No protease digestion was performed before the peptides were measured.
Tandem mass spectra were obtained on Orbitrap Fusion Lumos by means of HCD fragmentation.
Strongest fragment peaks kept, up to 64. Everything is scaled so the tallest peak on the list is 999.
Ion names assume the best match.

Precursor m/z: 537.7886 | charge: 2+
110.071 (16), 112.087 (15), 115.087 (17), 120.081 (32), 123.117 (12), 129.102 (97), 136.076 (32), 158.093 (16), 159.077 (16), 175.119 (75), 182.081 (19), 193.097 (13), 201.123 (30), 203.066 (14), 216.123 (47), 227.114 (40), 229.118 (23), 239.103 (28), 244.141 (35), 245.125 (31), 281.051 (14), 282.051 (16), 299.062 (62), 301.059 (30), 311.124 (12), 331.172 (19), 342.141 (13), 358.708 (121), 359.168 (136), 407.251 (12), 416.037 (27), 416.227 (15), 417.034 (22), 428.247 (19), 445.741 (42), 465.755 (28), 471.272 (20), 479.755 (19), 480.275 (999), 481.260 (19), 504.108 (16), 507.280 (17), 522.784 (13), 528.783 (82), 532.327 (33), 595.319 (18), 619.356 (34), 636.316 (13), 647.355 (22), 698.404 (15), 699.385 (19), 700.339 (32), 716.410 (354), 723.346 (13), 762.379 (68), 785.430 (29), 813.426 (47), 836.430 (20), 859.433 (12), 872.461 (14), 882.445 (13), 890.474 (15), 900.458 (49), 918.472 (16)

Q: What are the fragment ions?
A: R-NH3 immonium (112.087), F immonium (120.081), y1-NH3 (158.093), y1 (175.119), int. LS (201.123), b2 (203.066), y2-H2O (244.141), y2-NH3 (245.125), a3 (331.172), b3-NH3 (342.141), y6++ (358.708), b3 (359.168), y7-NH3++ (428.247), y8-H2O++ (471.272), y8++ (480.275), precursor-H2O++ (528.783), y5 (619.356), y6-H2O (698.404), y6-NH3 (699.385), b6 (700.339), y6 (716.410), a7 (785.430), b7 (813.426), a8 (872.461), b8-H2O (882.445), b8 (900.458)

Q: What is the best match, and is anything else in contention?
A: DSRPPFLSR (99%)
Another precursor seems to contribute: DAKDDFPLR/2 at m/z 538.77, with y4 (532.327), y5 (647.355), y6 (762.379), y7 (890.474)